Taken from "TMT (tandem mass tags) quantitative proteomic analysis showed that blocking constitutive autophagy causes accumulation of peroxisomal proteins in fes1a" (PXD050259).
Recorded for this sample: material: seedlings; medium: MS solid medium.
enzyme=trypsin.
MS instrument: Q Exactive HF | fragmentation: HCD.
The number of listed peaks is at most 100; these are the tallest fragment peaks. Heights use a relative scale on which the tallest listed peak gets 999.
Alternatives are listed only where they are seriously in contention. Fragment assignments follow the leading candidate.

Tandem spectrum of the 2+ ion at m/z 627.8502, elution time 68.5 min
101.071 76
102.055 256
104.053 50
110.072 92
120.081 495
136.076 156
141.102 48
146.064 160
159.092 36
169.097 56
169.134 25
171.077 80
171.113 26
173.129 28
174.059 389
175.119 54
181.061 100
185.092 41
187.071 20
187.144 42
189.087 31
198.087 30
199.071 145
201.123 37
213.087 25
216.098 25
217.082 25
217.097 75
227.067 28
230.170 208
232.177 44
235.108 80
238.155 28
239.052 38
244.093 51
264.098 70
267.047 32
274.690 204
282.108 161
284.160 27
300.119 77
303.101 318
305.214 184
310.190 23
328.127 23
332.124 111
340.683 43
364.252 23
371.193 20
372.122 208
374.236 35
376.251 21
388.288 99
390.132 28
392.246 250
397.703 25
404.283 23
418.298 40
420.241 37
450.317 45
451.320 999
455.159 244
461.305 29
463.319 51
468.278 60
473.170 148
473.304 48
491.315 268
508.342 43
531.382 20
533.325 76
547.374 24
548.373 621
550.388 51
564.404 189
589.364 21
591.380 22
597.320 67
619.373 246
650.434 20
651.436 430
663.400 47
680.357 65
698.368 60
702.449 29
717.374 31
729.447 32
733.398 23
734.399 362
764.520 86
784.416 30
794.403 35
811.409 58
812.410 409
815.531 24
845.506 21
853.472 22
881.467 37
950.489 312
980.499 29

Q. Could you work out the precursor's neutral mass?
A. The calculation (m/z − 1.00728) × 2 returns 1253.686 Da.

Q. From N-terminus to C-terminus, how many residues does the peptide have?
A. Number of residues: 8.

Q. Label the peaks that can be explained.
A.
* 451.320 = y1 +K[TMTpro]
* 564.404 = y2 +L
* 651.436 = y3 +S
* 764.520 = y4 +I
* 174.059 = b1 +[Acetyl]-M
* 303.101 = b2 +E
* 390.132 = b3 +S
* 547.374 = y2-NH3
* 372.122 = b3-H2O
* 473.170 = b4-H2O
* 146.064 = a1
* 102.055 = E immonium
* 104.053 = M immonium
* 305.214 = tag ion

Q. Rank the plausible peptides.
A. [Acetyl]-MESTISLK[TMTpro] (confident)

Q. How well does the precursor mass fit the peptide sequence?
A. Using the theoretical m/z of 627.8504, one obtains an error of -0.3 ppm.

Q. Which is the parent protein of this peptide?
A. Mitochondrial import receptor subunit TOM7-1 (TOM7-1, Q9ASY8), residues 1 to 8.

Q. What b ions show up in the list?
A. b1, b2 and b3.